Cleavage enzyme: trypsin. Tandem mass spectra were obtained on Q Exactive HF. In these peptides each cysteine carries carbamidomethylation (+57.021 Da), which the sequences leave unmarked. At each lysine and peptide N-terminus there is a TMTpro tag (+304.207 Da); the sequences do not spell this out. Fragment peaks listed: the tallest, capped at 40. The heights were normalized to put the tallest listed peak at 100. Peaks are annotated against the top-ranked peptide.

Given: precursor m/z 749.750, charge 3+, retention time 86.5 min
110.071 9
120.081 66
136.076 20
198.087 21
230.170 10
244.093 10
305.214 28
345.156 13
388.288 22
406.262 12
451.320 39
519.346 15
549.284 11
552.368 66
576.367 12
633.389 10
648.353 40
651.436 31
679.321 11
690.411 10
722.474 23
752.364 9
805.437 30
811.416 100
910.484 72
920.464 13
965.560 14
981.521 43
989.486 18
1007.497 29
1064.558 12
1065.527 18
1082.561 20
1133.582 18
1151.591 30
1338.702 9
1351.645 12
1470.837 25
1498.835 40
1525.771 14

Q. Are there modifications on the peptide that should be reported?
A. Affirmative: deamidation on N1.

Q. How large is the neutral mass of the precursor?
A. It comes to 2246.228 Da, via (m/z − 1.00728) × 3.

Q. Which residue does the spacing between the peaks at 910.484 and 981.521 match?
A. Observed difference: 71.037. Matching residue: alanine (A). Residue mass: 71.037.

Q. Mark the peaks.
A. 451.320 = y1, 552.368 = y2, 651.436 = y3, 722.474 = y4, 965.560 = y6, 648.353 = b3, 811.416 = b4, 910.484 = b5, 981.521 = b6, 1082.561 = b7, 1525.771 = b11, 1064.558 = b7-H2O, 1151.591 = b8-H2O, 244.093 = int(NE), 136.076 = imm(Y), 305.214 = intact tag

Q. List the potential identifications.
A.
* N[+0.9840]LDYVATSINEAVTK (probable)